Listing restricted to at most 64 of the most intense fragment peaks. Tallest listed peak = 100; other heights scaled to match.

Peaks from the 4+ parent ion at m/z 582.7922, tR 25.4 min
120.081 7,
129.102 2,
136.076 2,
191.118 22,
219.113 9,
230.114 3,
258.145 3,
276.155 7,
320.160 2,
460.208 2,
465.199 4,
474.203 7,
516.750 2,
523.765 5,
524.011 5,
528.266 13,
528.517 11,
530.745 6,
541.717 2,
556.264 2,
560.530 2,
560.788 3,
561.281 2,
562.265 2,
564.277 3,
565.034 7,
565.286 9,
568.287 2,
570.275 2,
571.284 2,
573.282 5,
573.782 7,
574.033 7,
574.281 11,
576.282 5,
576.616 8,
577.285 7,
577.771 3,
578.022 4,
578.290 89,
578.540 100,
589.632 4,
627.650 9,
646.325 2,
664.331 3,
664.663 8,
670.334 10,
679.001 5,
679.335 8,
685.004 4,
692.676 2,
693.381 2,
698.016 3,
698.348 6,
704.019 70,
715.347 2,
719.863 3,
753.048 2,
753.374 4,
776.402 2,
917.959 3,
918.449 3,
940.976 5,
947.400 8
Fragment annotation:
120.081,immonium F
129.102,y1-18
191.118,a2
219.113,b2
230.114,int. TQ
258.145,y2-18
276.155,y2
320.160,b3
528.266,y17^4
528.517,y17^4 iso1
562.265,b5
565.034,y18^4
565.286,y18^4 iso1
573.782,y9-17^2
578.290,precursor-18^4
578.540,precursor-17^4
589.632,y14^3
627.650,y15^3
646.325,y10^2
670.334,y16^3
685.004,b17^3
704.019,y17^3
719.863,y11^2
753.048,y18^3
776.402,y12^2
940.976,y15^2
Peptide matches: {"AFTQNSQLFQHQRIHTDEK": "99%"}
Mods: none | Elemental formula: C101H154N32O32 | Calculated mass: 2327.1407 Da | Precursor error: -0.4 ppm | Measured neutral mass: 2327.140 Da | Residues whose order the peaks leave open: S6-Q7, Q10-D17, E18-K19

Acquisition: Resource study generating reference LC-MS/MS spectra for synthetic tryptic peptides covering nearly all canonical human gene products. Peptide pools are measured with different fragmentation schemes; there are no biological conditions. Experimental condition: run type: standard. Fragmented by HCD. The peptides are synthetic standards.